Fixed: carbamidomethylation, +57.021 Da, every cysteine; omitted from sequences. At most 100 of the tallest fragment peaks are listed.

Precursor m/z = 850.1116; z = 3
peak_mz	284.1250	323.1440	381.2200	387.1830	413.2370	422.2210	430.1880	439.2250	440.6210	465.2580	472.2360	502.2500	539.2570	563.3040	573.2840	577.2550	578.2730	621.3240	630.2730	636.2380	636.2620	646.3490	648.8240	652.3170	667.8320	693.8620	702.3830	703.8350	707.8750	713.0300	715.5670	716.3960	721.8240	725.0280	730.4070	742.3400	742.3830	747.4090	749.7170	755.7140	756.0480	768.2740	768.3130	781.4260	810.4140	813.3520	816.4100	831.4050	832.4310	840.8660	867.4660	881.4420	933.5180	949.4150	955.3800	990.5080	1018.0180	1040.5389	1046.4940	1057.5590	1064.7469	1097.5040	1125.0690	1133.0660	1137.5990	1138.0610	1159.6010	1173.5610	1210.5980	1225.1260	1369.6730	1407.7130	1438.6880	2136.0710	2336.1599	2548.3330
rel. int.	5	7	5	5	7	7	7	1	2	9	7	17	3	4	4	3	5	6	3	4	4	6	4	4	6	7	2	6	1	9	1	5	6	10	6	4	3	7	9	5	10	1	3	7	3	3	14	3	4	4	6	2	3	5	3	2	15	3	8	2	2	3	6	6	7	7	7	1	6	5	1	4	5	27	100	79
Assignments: 502.2500 y4 | 573.2840 y5 | 465.2580 y8^2+ | 1057.5590 y9 | 703.8350 y12^2+ | 1018.0180 y19^2+ | 2136.0710 y20 | 1133.0660 y21^2+ | 755.7140 y21^3+ | 2336.1599 y22 | 1225.1260 y23^2+ | 413.2370 b4 | 816.4100 b9 | 810.4140 b16^2+ | 387.1830 y3-18 | 1040.5389 y9-17 | 578.2730 y10-17^2+ | 563.3040 b12-17^2+ | 756.0480 y21^3+ 13C
Assignment: VLAETGGSTKVVAYDQIDKAPEEK (0.90)
Chemical formula: C111H182N28O40; Calculated mass: 2547.3068 Da; Error: +2.4 ppm; Intensity explained: 42%; Bonds covered: 11 of 23; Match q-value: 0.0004; Source protein: Elongation factor Tu (CHLRE_06g259150v5, A0A2K3DML6); Residues: 82-105; Precursor neutral mass: 2547.313 Da; Residues whose order the peaks leave open: G6-T9, K10-V12, A13-D15, I17-K19, P21-K24

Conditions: Organism(s): Chlamydomonas reinhardtii. Sample conditions: material: purified mitochondria; extract: immunoprecipitation eluate. For digestion, trypsin was used. The experiment used Q Exactive as its mass spectrometer.